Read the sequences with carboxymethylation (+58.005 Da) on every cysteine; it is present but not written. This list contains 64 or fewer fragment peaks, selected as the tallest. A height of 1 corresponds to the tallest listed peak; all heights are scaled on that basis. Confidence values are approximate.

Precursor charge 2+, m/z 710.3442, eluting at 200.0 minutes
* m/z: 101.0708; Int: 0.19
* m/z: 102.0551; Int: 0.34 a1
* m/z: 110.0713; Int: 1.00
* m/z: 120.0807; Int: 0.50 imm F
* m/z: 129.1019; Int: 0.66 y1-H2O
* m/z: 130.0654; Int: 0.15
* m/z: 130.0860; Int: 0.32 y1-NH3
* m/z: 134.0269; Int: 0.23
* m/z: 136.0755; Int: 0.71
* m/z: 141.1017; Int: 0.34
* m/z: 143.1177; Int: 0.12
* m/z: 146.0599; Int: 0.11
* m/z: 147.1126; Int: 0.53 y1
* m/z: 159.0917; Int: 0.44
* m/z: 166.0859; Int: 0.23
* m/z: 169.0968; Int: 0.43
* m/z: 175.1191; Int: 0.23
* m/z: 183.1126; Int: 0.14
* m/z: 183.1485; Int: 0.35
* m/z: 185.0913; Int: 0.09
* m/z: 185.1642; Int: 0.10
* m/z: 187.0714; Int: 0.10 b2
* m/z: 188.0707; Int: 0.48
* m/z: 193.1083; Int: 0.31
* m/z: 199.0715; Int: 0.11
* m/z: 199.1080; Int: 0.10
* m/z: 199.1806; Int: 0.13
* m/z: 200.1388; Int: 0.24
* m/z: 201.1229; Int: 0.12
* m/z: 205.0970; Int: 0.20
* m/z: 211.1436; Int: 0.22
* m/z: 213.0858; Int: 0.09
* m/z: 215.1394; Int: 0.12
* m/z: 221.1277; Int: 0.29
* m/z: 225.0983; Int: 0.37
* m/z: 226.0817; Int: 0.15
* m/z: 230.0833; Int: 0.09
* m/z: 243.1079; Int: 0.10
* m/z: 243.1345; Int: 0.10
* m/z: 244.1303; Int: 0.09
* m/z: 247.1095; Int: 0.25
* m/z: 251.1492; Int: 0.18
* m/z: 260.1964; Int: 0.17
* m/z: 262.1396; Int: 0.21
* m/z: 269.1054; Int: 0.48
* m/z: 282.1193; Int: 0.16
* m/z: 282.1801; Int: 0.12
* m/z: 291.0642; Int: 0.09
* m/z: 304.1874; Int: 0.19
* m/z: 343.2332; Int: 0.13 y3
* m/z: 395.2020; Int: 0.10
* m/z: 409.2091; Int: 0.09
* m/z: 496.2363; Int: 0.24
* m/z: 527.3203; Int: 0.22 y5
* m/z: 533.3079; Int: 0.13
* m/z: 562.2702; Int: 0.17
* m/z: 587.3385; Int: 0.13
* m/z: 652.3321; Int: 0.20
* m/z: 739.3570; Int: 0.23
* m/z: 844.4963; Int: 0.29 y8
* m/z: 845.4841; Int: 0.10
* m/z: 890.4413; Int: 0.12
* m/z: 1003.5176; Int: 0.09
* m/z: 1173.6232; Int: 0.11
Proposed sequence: EGCEVGFIPSPVK
Probability correct: 90%
Other candidates: none in contention
Modified residues: only the fixed ones; Calculated monoisotopic mass: 1418.6752 Da; Backbone bonds with an ion: 5 of 12; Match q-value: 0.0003; Neutral mass: 1418.674 Da; Order taken from the database: E1-G2, C3-V5, G6-I8, P9-S10, P11-V12

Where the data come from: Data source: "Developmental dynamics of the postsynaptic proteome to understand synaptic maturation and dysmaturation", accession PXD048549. The study's record names Callithrix jacchus and Mus musculus. Recorded for this sample: health: normal; time: adult; extract: postsynaptic density fraction. The peptides result from digestion with trypsin. MS2 spectra: HCD, acquired on Q Exactive HF-X.